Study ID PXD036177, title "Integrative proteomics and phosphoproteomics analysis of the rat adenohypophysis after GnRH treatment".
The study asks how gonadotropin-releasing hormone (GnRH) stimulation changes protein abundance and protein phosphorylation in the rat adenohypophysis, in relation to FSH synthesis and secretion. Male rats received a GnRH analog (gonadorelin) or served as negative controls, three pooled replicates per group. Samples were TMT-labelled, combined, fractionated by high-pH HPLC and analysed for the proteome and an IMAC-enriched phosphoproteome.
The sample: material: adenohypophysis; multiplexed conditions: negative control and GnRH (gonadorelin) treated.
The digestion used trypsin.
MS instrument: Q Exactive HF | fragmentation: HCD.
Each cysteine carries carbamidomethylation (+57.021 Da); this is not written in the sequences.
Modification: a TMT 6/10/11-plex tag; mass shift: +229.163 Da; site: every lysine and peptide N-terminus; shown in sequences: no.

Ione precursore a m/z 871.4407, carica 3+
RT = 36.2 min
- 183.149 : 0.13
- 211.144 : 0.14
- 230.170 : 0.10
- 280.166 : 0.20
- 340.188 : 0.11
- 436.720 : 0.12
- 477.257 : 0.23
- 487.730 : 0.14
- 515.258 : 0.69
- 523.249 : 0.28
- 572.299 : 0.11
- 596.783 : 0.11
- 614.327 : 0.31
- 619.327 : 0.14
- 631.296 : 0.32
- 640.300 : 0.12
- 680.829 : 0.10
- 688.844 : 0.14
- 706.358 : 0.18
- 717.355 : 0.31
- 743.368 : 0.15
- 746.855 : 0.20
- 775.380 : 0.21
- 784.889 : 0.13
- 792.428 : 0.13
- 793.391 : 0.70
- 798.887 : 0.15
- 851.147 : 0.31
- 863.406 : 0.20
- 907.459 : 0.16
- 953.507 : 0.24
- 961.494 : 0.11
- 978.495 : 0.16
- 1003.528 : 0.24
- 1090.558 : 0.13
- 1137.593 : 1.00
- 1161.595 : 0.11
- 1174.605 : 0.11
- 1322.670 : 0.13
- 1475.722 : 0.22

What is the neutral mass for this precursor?
Evaluating 3 × (m/z − 1.00728) gives 2611.300 Da.

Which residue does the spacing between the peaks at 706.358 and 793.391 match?
They sit 87.033 apart, and that matches serine (S) (residue mass 87.032).

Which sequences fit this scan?
SSSGASSPLSAEGQPSPLEVPNER
Assignment confidence: high

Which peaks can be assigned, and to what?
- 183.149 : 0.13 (internal-PL-CO)
- 211.144 : 0.14 (internal-PL)
- 230.170 : 0.10 (whole tag)
- 280.166 : 0.20 (unknown)
- 340.188 : 0.11 (internal-PLE)
- 436.720 : 0.12 (unknown)
- 477.257 : 0.23 (y(8)++)
- 487.730 : 0.14 (unknown)
- 515.258 : 0.69 (y(4)+)
- 523.249 : 0.28 (unknown)
- 572.299 : 0.11 (unknown)
- 596.783 : 0.11 (unknown)
- 614.327 : 0.31 (y(5)+)
- 619.327 : 0.14 (b(5)+)
- 631.296 : 0.32 (unknown)
- 640.300 : 0.12 (unknown)
- 680.829 : 0.10 (unknown)
- 688.844 : 0.14 (unknown)
- 706.358 : 0.18 (b(6)+)
- 717.355 : 0.31 (y(13)-H2O++)
- 743.368 : 0.15 (y(6)+)
- 746.855 : 0.20 (unknown)
- 775.380 : 0.21 (b(7)-H2O+)
- 784.889 : 0.13 (unknown)
- 792.428 : 0.13 (unknown)
- 793.391 : 0.70 (b(7)+)
- 798.887 : 0.15 (unknown)
- 851.147 : 0.31 (unknown)
- 863.406 : 0.20 (unknown)
- 907.459 : 0.16 (unknown)
- 953.507 : 0.24 (y(8)+)
- 961.494 : 0.11 (unknown)
- 978.495 : 0.16 (unknown)
- 1003.528 : 0.24 (b(9)+)
- 1090.558 : 0.13 (b(10)+)
- 1137.593 : 1.00 (y(10)+)
- 1161.595 : 0.11 (b(11)+)
- 1174.605 : 0.11 (unknown)
- 1322.670 : 0.13 (y(12)+)
- 1475.722 : 0.22 (b(14)+)

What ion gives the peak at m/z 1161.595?
The peak at m/z 1161.595 is the ion b(11)+, which here means the first 11 residues (SSSGASSPLSA), charge 1+.

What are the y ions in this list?
y4, y5, y6, y8, y10 and y12.

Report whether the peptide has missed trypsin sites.
No missed cleavages.

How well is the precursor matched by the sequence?
That is an error of +2.8 ppm, since the calculated m/z is 871.4382.